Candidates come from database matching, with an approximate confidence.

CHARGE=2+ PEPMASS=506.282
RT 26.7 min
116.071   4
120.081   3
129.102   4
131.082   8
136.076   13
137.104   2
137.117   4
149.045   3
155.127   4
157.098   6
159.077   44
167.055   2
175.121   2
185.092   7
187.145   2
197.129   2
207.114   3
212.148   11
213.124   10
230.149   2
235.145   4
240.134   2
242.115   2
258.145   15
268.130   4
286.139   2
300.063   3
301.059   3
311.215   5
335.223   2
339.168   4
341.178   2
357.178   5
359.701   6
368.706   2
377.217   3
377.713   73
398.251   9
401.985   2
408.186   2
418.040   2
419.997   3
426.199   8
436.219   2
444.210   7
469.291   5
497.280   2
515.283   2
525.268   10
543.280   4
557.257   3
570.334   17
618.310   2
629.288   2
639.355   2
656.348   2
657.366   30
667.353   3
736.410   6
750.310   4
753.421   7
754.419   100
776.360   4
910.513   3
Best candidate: TGVPSTASVGK(+8)
Confidence: confident
Alternative assignments: none
Calculated mass: 1010.5488 Da
Share of listed intensity explained: 78%
Protein's organism: Homo sapiens
Order not fixed by the main ion series: none
Assignments:
129.102: internal GV-28
131.082: a2
137.117: y1-18
155.127: y1
157.098: internal GV
159.077: b2
185.092: internal PS
197.129: internal VP
212.148: y2
230.149: a3
235.145: y5^2
240.134: b3-18
258.145: b3
268.130: internal PST-18
286.139: internal PST
311.215: y3
357.178: internal PSTA
368.706: y8-18^2
377.713: y8^2
398.251: y4
444.210: internal PSTAS
469.291: y5
497.280: precursor-18^2
515.283: a6
525.268: b6-18
543.280: b6
570.334: y6
639.355: y7-18
657.366: y7
736.410: y8-18
754.419: y8
910.513: y10

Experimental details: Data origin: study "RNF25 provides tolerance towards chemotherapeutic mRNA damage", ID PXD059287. The sample was obtained from Homo sapiens. The protein sample was treated with trypsin for digestion. Mass spectrometer Q Exactive Plus, fragmentation HCD.